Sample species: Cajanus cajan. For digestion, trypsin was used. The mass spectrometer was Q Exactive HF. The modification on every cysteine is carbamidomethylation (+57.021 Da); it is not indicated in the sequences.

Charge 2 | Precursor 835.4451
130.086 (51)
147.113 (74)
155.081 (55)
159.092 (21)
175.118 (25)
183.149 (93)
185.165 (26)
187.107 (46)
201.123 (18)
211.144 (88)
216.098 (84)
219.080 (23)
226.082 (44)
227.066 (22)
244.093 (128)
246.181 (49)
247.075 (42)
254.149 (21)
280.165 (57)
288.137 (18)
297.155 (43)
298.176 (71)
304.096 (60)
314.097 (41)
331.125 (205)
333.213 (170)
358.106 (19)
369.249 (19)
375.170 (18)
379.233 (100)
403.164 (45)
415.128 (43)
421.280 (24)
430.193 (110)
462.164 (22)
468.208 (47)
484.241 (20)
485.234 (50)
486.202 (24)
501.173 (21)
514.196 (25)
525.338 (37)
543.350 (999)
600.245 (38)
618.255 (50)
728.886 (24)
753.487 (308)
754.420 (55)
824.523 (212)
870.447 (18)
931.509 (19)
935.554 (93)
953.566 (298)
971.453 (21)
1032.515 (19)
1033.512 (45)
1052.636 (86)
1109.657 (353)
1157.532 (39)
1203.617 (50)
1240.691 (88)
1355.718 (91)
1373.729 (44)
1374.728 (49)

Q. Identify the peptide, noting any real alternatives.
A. VSQDMGVEAPIPISVK, 99%

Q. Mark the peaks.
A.
543.350: y5
1109.657: y11
753.487: y7
953.566: y9
824.523: y8
331.125: int. SQD
333.213: y3
244.093: int. QD
430.193: b4
379.233: int. APIP
935.554: y9-H2O
183.149: int. PI-CO
1355.718: y13
1240.691: y12
211.144: int. PI
1052.636: y10
216.098: int. SQ
147.113: y1
298.176: int. PIS
304.096: int. DMG
280.165: int. PIS-H2O
130.086: y1-NH3
618.255: b6
246.181: y2
187.107: b2
403.164: int. DMGV
297.155: b3-H2O
247.075: int. DM
600.245: b6-H2O
525.338: y5-H2O
421.280: int. PIPI
219.080: int. DM-CO
462.164: int. SQDM
288.137: int. MGV
201.123: int. IS